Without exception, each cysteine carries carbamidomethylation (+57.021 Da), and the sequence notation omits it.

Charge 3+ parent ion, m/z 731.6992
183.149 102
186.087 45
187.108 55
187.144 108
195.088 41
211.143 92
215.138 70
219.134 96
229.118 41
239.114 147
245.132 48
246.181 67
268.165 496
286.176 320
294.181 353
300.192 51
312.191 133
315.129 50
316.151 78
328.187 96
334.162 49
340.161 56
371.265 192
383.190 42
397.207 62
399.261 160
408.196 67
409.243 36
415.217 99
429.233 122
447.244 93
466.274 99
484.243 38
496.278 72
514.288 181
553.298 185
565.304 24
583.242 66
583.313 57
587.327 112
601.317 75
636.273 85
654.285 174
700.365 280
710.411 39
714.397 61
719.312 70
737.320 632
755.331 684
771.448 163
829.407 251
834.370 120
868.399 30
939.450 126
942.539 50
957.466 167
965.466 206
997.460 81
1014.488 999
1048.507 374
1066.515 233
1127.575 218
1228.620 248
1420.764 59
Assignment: THTQDATPLTLGQEFSGYVK - 99%
Modified residues: none
Monoisotopic mass: 2192.0750 Da
Bonds covered: 14 of 19
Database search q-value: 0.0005
Fragment annotation: internal PL-CO 183.149, internal GQ 186.087, internal LT-CO 187.144, internal PL 211.143, internal LT 215.138, b2 239.114, y2 246.181, internal TPL-H2O 294.181, internal TPL 312.191, internal QDA 315.129, b3 340.161, y3 409.243, y5 553.298, b5 583.242, b6-H2O 636.273, b6 654.285, y6 700.365, b7-H2O 737.320, b7 755.331, y7 829.407, b8-H2O 834.370, y8-H2O 939.450, y8 957.466, b9 965.466, y9-NH3 997.460, y9 1014.488, b10-H2O 1048.507, b10 1066.515, y10 1127.575, y11 1228.620

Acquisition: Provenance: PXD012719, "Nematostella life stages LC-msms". The sample was sourced from Nematostella vectensis. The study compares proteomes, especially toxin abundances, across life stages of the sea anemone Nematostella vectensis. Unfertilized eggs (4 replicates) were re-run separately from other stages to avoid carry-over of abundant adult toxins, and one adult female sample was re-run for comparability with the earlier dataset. The digesting enzyme was trypsin. The data come from Q Exactive. Where isotope peaks gave a fragment's charge, it was converted to its singly charged m/z.